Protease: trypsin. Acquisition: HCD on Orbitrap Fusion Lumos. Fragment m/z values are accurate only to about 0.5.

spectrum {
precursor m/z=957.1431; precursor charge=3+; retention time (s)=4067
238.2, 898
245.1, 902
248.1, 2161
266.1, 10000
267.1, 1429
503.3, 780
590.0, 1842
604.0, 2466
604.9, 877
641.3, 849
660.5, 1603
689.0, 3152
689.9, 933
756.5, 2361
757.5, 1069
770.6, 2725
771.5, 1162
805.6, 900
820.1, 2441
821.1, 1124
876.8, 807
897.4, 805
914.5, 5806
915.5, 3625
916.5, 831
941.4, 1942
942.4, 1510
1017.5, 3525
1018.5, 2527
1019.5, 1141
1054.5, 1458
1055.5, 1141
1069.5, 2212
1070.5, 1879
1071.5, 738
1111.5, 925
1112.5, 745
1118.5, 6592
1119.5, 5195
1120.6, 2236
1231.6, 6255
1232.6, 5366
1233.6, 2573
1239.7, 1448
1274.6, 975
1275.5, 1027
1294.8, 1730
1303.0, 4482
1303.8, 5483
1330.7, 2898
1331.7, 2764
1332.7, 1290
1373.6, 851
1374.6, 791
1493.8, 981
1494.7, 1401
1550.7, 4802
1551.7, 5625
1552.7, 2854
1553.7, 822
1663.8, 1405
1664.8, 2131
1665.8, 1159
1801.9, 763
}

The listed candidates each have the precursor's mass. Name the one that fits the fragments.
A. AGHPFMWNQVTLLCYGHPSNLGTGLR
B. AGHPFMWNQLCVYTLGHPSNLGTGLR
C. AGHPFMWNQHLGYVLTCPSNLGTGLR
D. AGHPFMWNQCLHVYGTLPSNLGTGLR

C, i.e. AGHPFMWNQHLGYVLTCPSNLGTGLR.

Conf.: near certain, 99%
Peak identities:
- 503.3: y5
- 914.5: y9
- 1017.5: y10
- 1118.5: y11
- 1231.6: y12
- 1330.7: y13
- 1493.8: y14
- 1550.7: y15
- 1663.8: y16
- 1303.0: y23^2
- 266.1: b3
- 641.3: b6
- 941.4: b8
- 1069.5: b9
- 604.0: b10^2
- 660.5: b11^2
- 689.0: b12^2
- 770.6: b13^2
- 820.1: b14^2
- 876.8: b15^2
- 897.4: y9-NH3
- 248.1: b3-H2O
- 238.2: a3
- 915.5: y9 13C
- 1018.5: y10 13C
- 1119.5: y11 13C
- 1232.6: y12 13C
- 1331.7: y13 13C
- 1551.7: y15 13C